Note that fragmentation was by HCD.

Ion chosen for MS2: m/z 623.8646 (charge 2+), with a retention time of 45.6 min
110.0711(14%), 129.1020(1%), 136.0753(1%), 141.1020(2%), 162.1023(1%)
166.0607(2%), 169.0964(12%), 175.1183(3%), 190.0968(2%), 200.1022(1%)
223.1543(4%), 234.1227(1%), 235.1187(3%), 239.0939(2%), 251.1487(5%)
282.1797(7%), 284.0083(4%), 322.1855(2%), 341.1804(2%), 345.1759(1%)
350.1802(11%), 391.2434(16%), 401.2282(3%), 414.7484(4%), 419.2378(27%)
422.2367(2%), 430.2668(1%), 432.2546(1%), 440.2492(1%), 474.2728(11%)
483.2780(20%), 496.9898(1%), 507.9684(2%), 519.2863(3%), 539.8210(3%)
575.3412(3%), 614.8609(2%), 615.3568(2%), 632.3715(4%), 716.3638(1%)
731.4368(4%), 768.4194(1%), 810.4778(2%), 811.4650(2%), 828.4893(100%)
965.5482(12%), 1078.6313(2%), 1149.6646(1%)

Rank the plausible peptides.
PAIHPVLSGLSR
Reliability: 99%
Other contenders: none in contention

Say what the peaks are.
110.0711 is immonium H; 141.1020 is a2+; 169.0964 is b2+; 175.1183 is y1+; 223.1543 is internal-IH-CO; 235.1187 is internal-HP; 251.1487 is internal-IH; 282.1797 is b3+; 322.1855 is internal-AIH; 345.1759 is internal-SGLS; 391.2434 is a4+; 401.2282 is b4-H2O+; 414.7484 is y8++; 419.2378 is b4+; 432.2546 is y4+; 474.2728 is y9-H2O++; 483.2780 is y9++; 519.2863 is y5+; 539.8210 is y10++; 575.3412 is y11++; 614.8609 is prec-H2O++; 615.3568 is b6+; 632.3715 is y6+; 731.4368 is y7+; 810.4778 is y8-H2O+; 811.4650 is y8-NH3+; 828.4893 is y8+; 965.5482 is y9+; 1078.6313 is y10+; 1149.6646 is y11+

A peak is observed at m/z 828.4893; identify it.
Ion: y8+. m/z: 828.4893. Corresponds to the last 8 residues (PVLSGLSR), charge 1+.